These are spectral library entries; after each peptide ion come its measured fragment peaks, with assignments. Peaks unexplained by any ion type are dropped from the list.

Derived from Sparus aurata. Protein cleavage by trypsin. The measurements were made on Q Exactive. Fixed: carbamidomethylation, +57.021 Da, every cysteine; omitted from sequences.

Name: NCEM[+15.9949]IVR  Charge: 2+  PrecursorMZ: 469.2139
72.081 365 imm(V)
84.044 163 imm(E-H2O)
86.096 999 imm(L/I)
87.055 427 a_1
102.054 264 imm(E)
133.042 145 imm(C(cam))
158.091 100 y_1-NH3
175.117 670 y_1
247.084 89 a_2
258.052 93 b_2-NH3
274.185 460 y_2
275.078 247 b_2
380.191 68 y_6-CH4SO 2+
387.094 47 b_3-NH3
387.268 259 y_3
403.185 52 y_6-H2O 2+
404.119 43 b_3
412.189 93 y_6 2+
534.302 267 y_4
551.151 40 b_4
599.346 462 y_5-CH4SO
645.331 72 y_5-H2O
663.342 299 y_5
759.372 79 y_6-CH4SO
823.368 68 y_6
Certainty: secure

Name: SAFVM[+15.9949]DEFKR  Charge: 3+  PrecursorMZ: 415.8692
88.039 30 imm(D)
102.055 44 imm(E)
120.080 999 imm(F)
131.081 775 a_2
158.091 22 y_1-NH3
159.075 221 b_2
175.118 218 y_1
281.159 20 y_4-H2O 2+
303.212 36 y_2
347.677 22 y_5 2+
389.195 92 y_6-CH4SO 2+
421.194 174 y_6 2+
438.729 94 y_7-CH4SO 2+
450.279 74 y_3
470.728 160 y_7 2+
512.263 40 y_8-CH4SO 2+
544.260 50 y_8 2+
579.321 102 y_4
694.347 209 y_5
777.383 236 y_6-CH4SO
841.381 154 y_6
876.451 38 y_7-CH4SO
940.445 21 y_7
Certainty: secure

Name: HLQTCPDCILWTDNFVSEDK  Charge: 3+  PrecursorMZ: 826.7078
185.091 101 PD-CO internal
212.102 84 QT-H2O internal
213.086 243 PD internal
217.081 78 TD internal
223.154 97 a_2
230.076 133 DN internal
230.112 259 QT internal
251.149 195 b_2
262.118 80 NF internal
262.139 266 y_2
272.173 75 LW-CO internal
300.169 90 LW internal
361.198 135 b_3-H2O
373.115 255 CPD internal
373.170 71 y_3-H2O
377.145 91 DNF internal
379.208 179 b_3
390.145 100 QTC internal
391.180 89 y_3
426.686 85 b_7 2+
476.213 69 DNFV internal
478.214 673 y_4
480.258 80 b_4
486.201 88 PDCI internal
506.702 168 b_8 2+
577.283 281 y_5
622.275 121 b_5-H2O
640.285 813 b_5
724.346 186 y_6
763.342 83 b_12 2+
838.393 226 y_7
852.365 320 b_7
936.393 99 y_8-NH3
953.418 371 y_8
1012.391 808 b_8
1054.464 999 y_9
1097.487 142 a_9
1125.479 769 b_9
1222.530 85 y_10-H2O
1223.529 146 y_10-NH3
1238.560 634 b_10
1240.545 909 y_10
1353.630 382 y_11
Certainty: secure

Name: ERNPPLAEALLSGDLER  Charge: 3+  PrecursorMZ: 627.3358
157.133 172 LA-CO internal
158.091 47 y_1-NH3
173.091 130 AE-CO internal
173.127 135 LS-CO internal
175.118 330 y_1
183.111 78 LS-H2O internal
185.127 154 LA internal
199.179 102 LL-CO internal
201.086 228 AE internal
201.122 197 LS internal
215.138 118 LE-CO internal
227.174 61 LL internal
229.116 116 DL internal
243.132 87 LE internal
260.086 56 SGD internal
269.123 59 b_2-NH3
389.711 83 b_7 2+
400.191 135 b_3
417.242 234 y_3
445.723 45 b_8-NH3 2+
454.232 260 b_8 2+
489.751 233 b_9 2+
546.290 58 b_10 2+
589.290 467 y_5
676.321 999 y_6
707.380 154 b_6
778.417 219 b_7
789.404 545 y_7
902.487 185 y_8
907.456 267 b_8
950.504 111 a_9
973.527 114 y_9
978.494 445 b_9
1063.586 55 a_10
1091.579 178 b_10
Certainty: secure